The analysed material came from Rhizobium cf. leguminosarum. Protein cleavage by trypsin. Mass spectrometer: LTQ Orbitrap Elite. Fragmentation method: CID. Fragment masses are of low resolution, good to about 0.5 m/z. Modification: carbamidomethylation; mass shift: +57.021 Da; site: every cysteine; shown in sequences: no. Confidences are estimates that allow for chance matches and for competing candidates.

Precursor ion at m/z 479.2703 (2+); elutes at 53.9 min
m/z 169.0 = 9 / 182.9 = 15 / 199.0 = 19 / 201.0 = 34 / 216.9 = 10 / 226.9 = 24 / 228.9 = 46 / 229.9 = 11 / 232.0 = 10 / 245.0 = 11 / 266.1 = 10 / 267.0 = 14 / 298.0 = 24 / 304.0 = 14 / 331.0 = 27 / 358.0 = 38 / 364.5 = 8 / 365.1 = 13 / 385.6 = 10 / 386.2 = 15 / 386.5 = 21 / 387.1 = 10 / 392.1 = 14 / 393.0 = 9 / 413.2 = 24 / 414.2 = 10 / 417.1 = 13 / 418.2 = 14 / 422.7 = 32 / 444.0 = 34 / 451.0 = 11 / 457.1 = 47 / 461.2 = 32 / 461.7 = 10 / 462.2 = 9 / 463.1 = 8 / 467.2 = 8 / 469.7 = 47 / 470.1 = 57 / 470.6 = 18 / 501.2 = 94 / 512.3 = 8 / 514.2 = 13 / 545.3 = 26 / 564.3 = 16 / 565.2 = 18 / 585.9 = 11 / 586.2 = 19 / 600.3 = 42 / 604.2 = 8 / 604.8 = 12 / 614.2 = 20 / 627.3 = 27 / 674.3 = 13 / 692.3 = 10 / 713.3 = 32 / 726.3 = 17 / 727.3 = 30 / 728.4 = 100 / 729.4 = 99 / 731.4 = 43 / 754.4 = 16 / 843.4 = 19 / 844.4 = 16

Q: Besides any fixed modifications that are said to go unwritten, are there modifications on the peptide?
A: No.

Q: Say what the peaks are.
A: [(201.0, "a2"), (228.9, "b2"), (232.0, "y2"), (331.0, "y3"), (358.0, "b3"), (444.0, "y4"), (457.1, "b4"), (470.1, "parent-H2O^2+"), (501.2, "y5"), (514.2, "b5"), (600.3, "y6"), (627.3, "b6"), (726.3, "b7")]

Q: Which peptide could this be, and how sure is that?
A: DIEVGIVGR
Conf.: very high, 99%

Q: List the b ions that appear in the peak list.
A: b2, b3, b4, b5, b6 and b7.

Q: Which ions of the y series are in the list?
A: y2, y3, y4, y5 and y6.

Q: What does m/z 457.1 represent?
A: That's b4 at m/z 457.1, in other words the first 4 residues (DIEV), charge 1+.